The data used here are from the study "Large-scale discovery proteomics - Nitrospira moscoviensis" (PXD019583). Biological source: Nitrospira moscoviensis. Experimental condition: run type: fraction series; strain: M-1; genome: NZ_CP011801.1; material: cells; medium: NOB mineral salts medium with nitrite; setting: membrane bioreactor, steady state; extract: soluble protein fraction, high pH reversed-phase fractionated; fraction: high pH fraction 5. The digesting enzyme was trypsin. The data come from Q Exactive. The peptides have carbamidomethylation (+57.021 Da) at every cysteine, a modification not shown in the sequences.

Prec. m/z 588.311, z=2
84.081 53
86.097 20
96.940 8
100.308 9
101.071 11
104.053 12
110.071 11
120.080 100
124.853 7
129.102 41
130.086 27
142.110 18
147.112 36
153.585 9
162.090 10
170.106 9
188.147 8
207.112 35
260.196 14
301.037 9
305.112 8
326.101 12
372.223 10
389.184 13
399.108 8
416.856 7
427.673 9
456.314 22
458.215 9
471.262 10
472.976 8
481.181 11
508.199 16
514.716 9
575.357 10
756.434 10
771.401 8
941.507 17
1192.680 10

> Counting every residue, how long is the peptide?
11 amino acid residues.

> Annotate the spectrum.
y(1) 147.112, y(2) 260.196, y(4) 456.314, y(6) 756.434, y(9) 941.507, y(9)^2 471.262, y(1)-18 129.102, y(1)-17 130.086, a(2) 207.112, K-17 immonium 84.081, L/I immonium 86.097, H immonium 110.071, F immonium 120.080

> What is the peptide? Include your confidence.
FSGGAYHPVLK (confidence 0.99)

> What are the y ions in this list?
y1, y2, y4, y6 and y9.

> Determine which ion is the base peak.
You are looking at F immonium at m/z 120.080, which corresponds to the immonium ion of phenylalanine.

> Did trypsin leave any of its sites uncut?
Zero.

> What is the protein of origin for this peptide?
ParB-like N-terminal domain-containing protein (NITMOv2_0036, A0A0K2G6C6), residues 214 to 224.